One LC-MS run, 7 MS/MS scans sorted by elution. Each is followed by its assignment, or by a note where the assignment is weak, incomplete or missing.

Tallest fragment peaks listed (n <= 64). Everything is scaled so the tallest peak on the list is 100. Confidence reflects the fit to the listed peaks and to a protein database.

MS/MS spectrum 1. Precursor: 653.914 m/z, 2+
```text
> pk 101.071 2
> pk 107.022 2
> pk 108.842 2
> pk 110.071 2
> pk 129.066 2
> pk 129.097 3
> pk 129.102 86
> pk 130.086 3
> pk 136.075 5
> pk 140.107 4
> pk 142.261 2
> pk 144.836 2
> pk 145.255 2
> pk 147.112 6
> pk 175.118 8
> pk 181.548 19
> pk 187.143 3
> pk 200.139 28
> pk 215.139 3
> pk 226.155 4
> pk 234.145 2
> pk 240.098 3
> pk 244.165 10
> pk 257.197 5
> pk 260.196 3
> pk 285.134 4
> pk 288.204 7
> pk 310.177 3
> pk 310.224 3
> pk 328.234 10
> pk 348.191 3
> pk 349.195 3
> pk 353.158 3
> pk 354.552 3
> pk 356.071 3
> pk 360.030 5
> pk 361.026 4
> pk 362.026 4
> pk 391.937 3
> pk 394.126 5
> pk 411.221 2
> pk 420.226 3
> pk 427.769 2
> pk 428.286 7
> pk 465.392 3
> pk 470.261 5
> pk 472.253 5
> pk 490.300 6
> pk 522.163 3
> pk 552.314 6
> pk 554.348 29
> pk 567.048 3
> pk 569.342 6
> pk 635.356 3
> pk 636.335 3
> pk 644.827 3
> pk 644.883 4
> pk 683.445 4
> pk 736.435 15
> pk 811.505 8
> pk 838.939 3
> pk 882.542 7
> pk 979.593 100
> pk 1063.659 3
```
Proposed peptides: {"AKKPAGAAK(+56.03)K(+56.03)PK": "strong, 85%"}
Species: Homo sapiens
Residues the ladder does not order: A1-K2, G6-A7, A8-K9
Peaks accounted for:
ion	m/z
y(1)+	147.11
y(2)+	244.17
y(3)+	428.29
y(5)+	683.45
y(7)+	811.51
y(8)+	882.54
y(9)+	979.59
y(9)++	490.30
y(10)++	554.35
b(2)+	200.14
b(3)+	328.23
b(10)+	1063.66
y(1)-H2O+	129.10
y(1)-NH3+	130.09
y(2)-H2O+	226.16
b(3)-H2O+	310.22
int. AG-CO	101.07
int. AG	129.07
int. KK	257.20
int. PAGAAK(+56.03)	552.31

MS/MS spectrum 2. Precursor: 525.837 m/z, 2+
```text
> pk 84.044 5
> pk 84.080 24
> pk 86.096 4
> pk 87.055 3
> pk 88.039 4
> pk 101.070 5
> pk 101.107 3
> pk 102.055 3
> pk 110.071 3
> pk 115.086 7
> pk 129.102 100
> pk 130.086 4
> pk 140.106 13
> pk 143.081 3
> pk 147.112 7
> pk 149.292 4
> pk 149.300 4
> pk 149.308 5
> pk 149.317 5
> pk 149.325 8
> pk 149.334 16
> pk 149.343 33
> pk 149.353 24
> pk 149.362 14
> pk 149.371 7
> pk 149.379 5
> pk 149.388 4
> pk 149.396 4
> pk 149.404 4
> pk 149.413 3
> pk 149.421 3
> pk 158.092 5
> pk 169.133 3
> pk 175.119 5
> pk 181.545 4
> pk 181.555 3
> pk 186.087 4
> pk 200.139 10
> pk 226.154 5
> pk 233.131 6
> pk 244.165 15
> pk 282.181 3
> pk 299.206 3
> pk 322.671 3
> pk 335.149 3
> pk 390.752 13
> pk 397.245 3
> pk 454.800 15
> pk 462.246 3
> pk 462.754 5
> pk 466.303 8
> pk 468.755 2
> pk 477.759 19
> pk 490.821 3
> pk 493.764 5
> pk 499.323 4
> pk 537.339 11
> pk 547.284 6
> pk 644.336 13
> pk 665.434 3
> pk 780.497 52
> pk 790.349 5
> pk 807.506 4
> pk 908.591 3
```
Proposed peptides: {"AAKPK(+56.03)K(+56.03)APK": "strong, 90%"}
Species: Homo sapiens
Residues the ladder does not order: P4-K5, K6-A7
Peaks accounted for:
ion	m/z
y(1)+	147.11
y(2)+	244.17
y(4)+	499.32
y(6)+	780.50
y(6)++	390.75
y(7)+	908.59
y(7)++	454.80
b(2)+	143.08
b(7)+	807.51
y(1)-H2O+	129.10
y(1)-NH3+	130.09
y(2)-H2O+	226.15
a(2)+	115.09
int. PK(+56.03)K(+56.03)	466.30
int. PK(+56.03)K(+56.03)A	537.34
Imm-K-NH3	84.08
Imm-K	101.11

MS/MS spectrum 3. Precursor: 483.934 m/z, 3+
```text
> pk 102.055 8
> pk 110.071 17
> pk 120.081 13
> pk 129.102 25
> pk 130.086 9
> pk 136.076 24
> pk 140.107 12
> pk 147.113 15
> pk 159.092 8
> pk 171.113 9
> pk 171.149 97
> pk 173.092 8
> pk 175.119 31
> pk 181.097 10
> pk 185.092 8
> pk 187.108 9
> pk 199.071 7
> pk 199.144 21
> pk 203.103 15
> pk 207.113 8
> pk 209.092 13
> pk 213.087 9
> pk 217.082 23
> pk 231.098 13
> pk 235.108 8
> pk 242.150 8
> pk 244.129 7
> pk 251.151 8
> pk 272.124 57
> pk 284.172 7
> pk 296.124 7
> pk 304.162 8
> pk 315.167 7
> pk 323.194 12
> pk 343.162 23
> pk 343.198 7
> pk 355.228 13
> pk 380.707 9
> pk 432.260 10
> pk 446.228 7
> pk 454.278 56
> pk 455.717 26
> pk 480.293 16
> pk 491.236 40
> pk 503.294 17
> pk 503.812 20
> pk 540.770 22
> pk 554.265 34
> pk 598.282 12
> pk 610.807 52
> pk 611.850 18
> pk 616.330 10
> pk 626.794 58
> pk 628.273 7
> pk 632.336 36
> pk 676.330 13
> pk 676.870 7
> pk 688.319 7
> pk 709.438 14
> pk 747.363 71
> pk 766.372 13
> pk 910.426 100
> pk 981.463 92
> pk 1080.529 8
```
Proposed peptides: {"EPSEVPTPK(+56.03)RPR selected as M+1": "weak, 40%"}
Peaks accounted for:
ion	m/z
y(1)+	175.12
y(5)++	355.23
y(7)++	454.28
y(8)++	503.81
y(10)++	611.85
b(2)-H2O+	209.09
b(3)-H2O+	296.12
a(1)+	102.06

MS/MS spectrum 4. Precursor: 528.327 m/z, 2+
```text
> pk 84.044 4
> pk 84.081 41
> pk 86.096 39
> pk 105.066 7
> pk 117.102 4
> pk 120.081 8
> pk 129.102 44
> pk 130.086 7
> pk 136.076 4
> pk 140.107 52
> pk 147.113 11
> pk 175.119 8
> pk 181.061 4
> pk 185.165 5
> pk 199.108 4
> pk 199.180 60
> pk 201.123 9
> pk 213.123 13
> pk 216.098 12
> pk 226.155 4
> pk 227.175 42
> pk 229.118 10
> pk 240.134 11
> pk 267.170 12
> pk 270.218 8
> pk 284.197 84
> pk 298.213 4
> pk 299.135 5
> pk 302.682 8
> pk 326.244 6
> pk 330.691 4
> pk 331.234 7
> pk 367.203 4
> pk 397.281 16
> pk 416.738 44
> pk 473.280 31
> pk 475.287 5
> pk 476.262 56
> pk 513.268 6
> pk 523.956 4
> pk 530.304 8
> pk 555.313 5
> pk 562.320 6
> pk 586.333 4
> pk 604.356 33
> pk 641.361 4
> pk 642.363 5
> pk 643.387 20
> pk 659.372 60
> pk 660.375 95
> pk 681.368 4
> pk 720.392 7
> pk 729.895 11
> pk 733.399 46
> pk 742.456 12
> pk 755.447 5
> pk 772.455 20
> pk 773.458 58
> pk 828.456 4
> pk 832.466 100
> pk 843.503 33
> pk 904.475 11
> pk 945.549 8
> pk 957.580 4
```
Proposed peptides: {"VK(+56.03)LPSGSK(+56.03)K": "strong, 90%"}
Species: Homo sapiens
Residues the ladder does not order: V1-K2, G6-S7
Peaks accounted for:
ion	m/z
y(1)+	147.11
y(2)+	331.23
y(4)+	475.29
y(5)+	562.32
y(6)+	659.37
y(7)+	772.46
b(2)+	284.20
b(3)+	397.28
y(1)-H2O+	129.10
y(1)-NH3+	130.09
y(6)-H2O+	641.36
b(2)-NH3+	267.17
int. PSGSK(+56.03)	513.27
Imm-K-NH3	84.08
Imm-L/I	86.10

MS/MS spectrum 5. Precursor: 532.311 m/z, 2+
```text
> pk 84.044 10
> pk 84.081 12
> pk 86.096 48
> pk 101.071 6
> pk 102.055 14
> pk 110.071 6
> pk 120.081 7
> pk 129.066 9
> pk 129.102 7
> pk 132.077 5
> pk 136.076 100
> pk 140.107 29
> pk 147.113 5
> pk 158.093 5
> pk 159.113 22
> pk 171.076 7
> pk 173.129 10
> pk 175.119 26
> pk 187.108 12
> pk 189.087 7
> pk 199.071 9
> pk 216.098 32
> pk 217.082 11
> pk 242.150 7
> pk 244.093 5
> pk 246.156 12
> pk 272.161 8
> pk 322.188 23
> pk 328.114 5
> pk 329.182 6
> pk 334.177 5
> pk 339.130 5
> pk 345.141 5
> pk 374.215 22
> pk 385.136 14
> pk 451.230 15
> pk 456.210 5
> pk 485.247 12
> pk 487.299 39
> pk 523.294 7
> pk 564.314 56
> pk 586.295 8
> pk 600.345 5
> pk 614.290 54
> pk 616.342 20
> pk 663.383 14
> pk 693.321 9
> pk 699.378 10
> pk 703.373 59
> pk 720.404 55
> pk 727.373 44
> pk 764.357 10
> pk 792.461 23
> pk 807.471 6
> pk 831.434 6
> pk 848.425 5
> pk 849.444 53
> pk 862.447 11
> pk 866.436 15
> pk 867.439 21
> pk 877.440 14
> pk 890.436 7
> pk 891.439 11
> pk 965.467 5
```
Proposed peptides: no reliable match

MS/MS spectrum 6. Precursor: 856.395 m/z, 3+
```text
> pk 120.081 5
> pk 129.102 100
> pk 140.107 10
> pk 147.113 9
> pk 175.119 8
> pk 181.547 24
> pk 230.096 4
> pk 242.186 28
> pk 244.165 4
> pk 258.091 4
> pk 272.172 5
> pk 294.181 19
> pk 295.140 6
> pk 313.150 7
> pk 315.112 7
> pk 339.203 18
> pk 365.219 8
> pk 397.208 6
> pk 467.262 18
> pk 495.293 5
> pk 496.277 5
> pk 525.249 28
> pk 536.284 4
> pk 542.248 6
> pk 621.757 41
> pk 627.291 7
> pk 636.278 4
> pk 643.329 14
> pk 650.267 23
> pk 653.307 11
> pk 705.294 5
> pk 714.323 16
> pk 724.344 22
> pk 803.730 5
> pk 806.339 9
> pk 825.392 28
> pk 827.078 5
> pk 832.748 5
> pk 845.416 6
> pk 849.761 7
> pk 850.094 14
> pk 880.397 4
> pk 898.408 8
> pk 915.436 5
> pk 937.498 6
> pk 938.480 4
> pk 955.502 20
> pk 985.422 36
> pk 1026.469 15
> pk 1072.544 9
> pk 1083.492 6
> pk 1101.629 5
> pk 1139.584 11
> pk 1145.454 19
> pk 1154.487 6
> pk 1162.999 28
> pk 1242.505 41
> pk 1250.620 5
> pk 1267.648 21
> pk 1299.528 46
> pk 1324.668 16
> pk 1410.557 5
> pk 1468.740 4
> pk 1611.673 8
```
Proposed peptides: {"LKPGK(+56.03)QC(+57.02)SPSQGPC(+57.02)C(+57.02)TAQC(+57.02)AFK selected as M+1": "strong, 90%"}
Species: Homo sapiens
Residues the ladder does not order: L1-K2, P3-S8, P9-S10
Peaks accounted for:
ion	m/z
y(1)+	147.11
y(2)+	294.18
y(3)+	365.22
y(4)+	525.25
y(5)+	653.31
y(6)+	724.34
y(7)+	825.39
y(8)+	985.42
y(9)+	1145.45
y(10)+	1242.51
y(10)++	621.76
y(11)+	1299.53
y(11)++	650.27
y(14)+	1611.67
y(14)++	806.34
y(20)++	1163.00
b(2)+	242.19
b(8)+	955.50
b(10)+	1139.58
b(11)+	1267.65
b(12)+	1324.67
y(1)-H2O+	129.10
y(5)-NH3+	636.28
y(12)-NH3+	1410.56
y(12)-H2O++	705.29
y(20)-NH3++	1154.49
b(8)-H2O+	937.50
b(8)-NH3+	938.48
b(11)-NH3+	1250.62
int. PC(+57.02)-CO	230.10
int. PC(+57.02)	258.09
int. PSQ-H2O	295.14
int. PSQ	313.15
int. GPC(+57.02)	315.11
int. PGK(+56.03)	339.20
int. PGK(+56.03)Q	467.26
int. PGK(+56.03)QC(+57.02)	627.29
int. PGK(+56.03)QC(+57.02)S	714.32
Imm-F	120.08

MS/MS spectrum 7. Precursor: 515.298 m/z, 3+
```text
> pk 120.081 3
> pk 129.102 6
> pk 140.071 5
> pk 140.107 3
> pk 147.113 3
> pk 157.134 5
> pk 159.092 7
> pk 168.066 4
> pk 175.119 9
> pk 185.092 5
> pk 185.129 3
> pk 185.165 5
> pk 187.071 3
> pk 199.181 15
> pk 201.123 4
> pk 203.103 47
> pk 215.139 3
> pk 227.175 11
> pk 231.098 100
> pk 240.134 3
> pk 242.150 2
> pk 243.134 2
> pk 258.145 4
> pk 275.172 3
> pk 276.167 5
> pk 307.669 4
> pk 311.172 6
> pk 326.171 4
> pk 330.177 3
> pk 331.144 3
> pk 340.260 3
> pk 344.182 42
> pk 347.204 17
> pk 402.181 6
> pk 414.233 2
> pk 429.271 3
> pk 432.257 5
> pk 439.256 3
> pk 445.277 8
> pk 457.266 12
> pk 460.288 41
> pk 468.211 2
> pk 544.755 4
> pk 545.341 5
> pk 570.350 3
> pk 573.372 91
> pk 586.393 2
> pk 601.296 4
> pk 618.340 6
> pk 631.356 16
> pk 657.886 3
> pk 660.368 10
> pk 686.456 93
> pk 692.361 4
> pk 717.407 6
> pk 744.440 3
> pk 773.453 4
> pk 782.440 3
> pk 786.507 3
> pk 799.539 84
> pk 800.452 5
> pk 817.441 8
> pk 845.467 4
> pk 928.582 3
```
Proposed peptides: {"LKK(+56.03)SADTLWGIQK": "very weak, 20%", "LK(+56.03)KSADTLWGIQK": "very weak, 15%"}
The site of the modification is ambiguous.
Peaks accounted for under the best match:
ion	m/z
y(1)+	147.11
y(2)+	275.17
y(4)+	445.28
y(5)+	631.36
y(6)+	744.44
b(7)+	800.45
y(1)-H2O+	129.10
y(2)-NH3+	258.15
y(5)-NH3++	307.67
b(7)-H2O+	782.44
Imm-W	159.09

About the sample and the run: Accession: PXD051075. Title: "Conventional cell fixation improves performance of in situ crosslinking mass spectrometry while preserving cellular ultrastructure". The study covers Escherichia coli and Homo sapiens. Conditions of this sample: strain: A549; material: cells; treatment: 4% formaldehyde fixation; dose: 1 mM labeling reagent; time: 30 min labeling; medium: Ham's F-12K with 10% FBS. Digest: trypsin. Spectra from Orbitrap Eclipse, fragmentation method HCD.